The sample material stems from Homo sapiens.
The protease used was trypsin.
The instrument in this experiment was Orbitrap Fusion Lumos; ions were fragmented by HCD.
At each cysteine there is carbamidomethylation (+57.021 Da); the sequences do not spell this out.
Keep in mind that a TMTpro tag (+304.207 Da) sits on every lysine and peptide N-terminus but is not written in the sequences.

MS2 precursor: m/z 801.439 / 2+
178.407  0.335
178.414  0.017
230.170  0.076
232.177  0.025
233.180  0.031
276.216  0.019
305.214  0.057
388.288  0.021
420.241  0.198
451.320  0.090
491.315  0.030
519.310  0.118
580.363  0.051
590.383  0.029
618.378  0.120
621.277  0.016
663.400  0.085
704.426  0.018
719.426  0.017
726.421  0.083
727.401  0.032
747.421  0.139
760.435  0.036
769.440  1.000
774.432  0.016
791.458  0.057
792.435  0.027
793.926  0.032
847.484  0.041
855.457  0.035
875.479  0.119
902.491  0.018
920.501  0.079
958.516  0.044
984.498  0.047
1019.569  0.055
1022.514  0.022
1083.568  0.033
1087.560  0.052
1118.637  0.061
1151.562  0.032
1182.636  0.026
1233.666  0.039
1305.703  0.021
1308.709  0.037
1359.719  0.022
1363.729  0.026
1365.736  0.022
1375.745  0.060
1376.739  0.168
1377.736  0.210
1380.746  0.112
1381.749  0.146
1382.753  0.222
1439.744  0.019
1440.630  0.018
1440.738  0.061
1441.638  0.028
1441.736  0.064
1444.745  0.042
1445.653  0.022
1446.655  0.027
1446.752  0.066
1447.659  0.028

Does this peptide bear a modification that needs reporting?
Yes, this peptide has oxidation on M6.

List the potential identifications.
DVVEQM(ox)EK [99%]

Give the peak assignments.
intact tag = 305.214 | b1 = 420.241 | y1 = 451.320 | a2 = 491.315 | b2 = 519.310 | y2 = 580.363 | a3 = 590.383 | b3 = 618.378 | y3-64 = 663.400 | a4 = 719.426 | y3 = 727.401 | b4 = 747.421 | parent-64^2 = 769.440 | y4-64 = 791.458 | parent-18^2 = 792.435 | a5 = 847.484 | y4 = 855.457 | b5 = 875.479 | y5-64 = 920.501 | b6-64 = 958.516 | y5 = 984.498 | y6-64 = 1019.569 | b6 = 1022.514 | y6 = 1083.568 | b7-64 = 1087.560 | y7-64 = 1118.637 | b7 = 1151.562 | y7 = 1182.636

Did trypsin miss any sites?
Zero.

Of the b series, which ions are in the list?
b1, b2, b3, b4, b5, b6 and b7.

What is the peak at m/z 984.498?
The peak at m/z 984.498 is assigned to y5, which represents the last 5 residues (EQMEK), charge 1+.